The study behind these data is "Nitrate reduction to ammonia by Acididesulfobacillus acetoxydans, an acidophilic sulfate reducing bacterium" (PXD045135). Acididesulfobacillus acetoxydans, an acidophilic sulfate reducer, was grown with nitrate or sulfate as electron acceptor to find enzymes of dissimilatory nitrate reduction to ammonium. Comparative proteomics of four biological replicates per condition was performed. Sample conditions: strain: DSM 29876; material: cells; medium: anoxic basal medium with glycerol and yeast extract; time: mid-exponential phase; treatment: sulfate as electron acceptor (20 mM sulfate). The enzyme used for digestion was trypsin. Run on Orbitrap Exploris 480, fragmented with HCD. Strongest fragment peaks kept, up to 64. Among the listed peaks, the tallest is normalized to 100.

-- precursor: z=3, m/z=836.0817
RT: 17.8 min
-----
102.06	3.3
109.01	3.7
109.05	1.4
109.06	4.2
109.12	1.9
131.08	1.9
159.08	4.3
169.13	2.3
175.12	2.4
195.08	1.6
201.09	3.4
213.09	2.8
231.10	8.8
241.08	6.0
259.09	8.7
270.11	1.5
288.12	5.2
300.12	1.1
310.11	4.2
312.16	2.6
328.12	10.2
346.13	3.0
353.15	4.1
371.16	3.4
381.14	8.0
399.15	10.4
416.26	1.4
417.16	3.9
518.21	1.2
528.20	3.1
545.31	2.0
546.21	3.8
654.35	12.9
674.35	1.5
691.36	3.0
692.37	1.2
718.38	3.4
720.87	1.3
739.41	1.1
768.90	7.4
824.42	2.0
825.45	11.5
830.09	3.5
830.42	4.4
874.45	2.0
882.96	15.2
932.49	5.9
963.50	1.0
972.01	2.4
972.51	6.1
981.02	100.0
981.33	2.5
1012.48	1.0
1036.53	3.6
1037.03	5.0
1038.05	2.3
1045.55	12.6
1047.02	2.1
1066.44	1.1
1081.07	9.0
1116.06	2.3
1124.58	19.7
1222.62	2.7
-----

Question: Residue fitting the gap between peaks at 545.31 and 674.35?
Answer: The gap comes to 129.04. The residue that fits is glutamate (E), residue mass 129.04.

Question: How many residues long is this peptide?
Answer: It contains 22 residues.

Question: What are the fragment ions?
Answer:
m/z 175.12: y_1
m/z 416.26: y_3
m/z 545.31: y_4
m/z 674.35: y_5
m/z 1012.48: y_8
m/z 1222.62: y_10
m/z 718.38: y_12++
m/z 768.90: y_13++
m/z 825.45: y_14++
m/z 882.96: y_15++
m/z 932.49: y_16++
m/z 981.02: y_17++
m/z 1045.55: y_18++
m/z 1081.07: y_19++
m/z 1124.58: y_20++
m/z 259.09: b_2
m/z 346.13: b_3
m/z 417.16: b_4
m/z 546.21: b_5
m/z 874.45: y_15-NH3++
m/z 972.01: y_17-H2O++
m/z 972.51: y_17-NH3++
m/z 1036.53: y_18-H2O++
m/z 1037.03: y_18-NH3++
m/z 1116.06: y_20-NH3++
m/z 241.08: b_2-H2O
m/z 328.12: b_3-H2O
m/z 399.15: b_4-H2O
m/z 528.20: b_5-H2O
m/z 102.06: a_1
m/z 231.10: a_2
m/z 518.21: a_5
m/z 830.42: precursor-NH3+++
m/z 131.08: internal SA-CO
m/z 159.08: internal SA
m/z 201.09: internal AE
m/z 270.11: internal ESA-H2O
m/z 288.12: internal ESA
m/z 312.16: internal PVD

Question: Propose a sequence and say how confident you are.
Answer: EESAEPVDLTGRPISNHEELQR - confident, 99%

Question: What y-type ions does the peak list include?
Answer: y1, y3, y4, y5, y8, y10, y12, y13, y14, y15, y16, y17, y18, y19 and y20.

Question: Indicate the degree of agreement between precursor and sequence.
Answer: Error +5.5 ppm vs. calculated m/z 836.0771.

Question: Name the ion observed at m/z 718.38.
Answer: The m/z 718.38 peak is y_12++, meaning the last 12 residues (GRPISNHEELQR), charge 2+.